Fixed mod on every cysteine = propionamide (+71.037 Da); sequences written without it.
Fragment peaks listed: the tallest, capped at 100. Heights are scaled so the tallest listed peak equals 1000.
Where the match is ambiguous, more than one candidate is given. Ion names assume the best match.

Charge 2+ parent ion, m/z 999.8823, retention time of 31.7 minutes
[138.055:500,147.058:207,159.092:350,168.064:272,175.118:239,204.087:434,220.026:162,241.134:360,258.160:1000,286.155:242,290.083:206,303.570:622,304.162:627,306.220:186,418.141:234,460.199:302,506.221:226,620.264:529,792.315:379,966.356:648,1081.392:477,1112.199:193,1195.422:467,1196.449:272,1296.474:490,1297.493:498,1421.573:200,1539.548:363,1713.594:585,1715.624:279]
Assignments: 175.12 is y1 +R; 304.16 is y2 +E; 506.22 is y4 +SD; 620.26 is y5 +N; 792.32 is y7 +GD; 966.36 is y8 +C; 1081.39 is y9 +D; 1195.42 is y10 +N; 1296.47 is y11 +T; 1539.55 is y13 +DQ; 1713.59 is y14 +C; 286.16 is b2 +WV; 460.20 is b3 +C; 258.16 is a2; 290.08 is CD internal; 418.14 is CDQ internal; 159.09 is Imm-W
What it could be:
1. WVCDQTNDCGDNSDER (99%)
Molecular formula: C77H115N25O34S2 | Theoretical neutral mass: 1997.7480 Da | Precursor error: +1.0 ppm | Matched intensity: 64% | Bonds covered: 11 of 15 | Taxon: Bos taurus | Order not shown by the fragments: W1-V2, D4-Q5, G10-D11, S13-D14

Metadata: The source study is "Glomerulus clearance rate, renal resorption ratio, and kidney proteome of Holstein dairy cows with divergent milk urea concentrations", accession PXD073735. Sample species: Bos taurus. Sample details: strain: German Holstein; material: kidney cortex and medulla; medium: total mixed ration, 15% crude protein. The digesting enzyme was trypsin. The data come from Q Exactive HF.